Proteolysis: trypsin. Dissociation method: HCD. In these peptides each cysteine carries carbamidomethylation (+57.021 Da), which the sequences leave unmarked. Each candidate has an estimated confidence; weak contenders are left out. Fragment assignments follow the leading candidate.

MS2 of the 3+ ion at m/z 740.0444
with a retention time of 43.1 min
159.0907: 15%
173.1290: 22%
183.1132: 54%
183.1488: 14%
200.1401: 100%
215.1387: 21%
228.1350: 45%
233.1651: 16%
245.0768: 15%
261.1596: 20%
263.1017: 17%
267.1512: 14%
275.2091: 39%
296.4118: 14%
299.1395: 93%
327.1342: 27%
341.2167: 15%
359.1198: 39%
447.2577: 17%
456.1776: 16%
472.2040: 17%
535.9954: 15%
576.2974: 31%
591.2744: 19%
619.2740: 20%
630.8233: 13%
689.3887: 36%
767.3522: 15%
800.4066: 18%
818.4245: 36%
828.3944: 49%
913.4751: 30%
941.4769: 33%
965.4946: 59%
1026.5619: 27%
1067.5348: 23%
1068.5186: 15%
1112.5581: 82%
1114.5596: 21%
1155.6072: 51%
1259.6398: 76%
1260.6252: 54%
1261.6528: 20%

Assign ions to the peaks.
275.21 is y2, 447.26 is y4, 576.30 is y5, 689.39 is y6, 818.42 is y7, 965.49 is y8, 1112.56 is y9, 1259.64 is y10, 228.14 is b2, 341.22 is b3, 800.41 is y7-H2O, 828.39 is b7-H2O, 941.48 is b8-H2O, 200.14 is a2, 233.17 is internal LF-CO, 245.08 is internal DE, 261.16 is internal LF, 263.10 is internal FD, 359.12 is internal DEN, 472.20 is internal DENI

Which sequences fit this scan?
{"QVLFDENIFFFEIEGDKK": 0.99}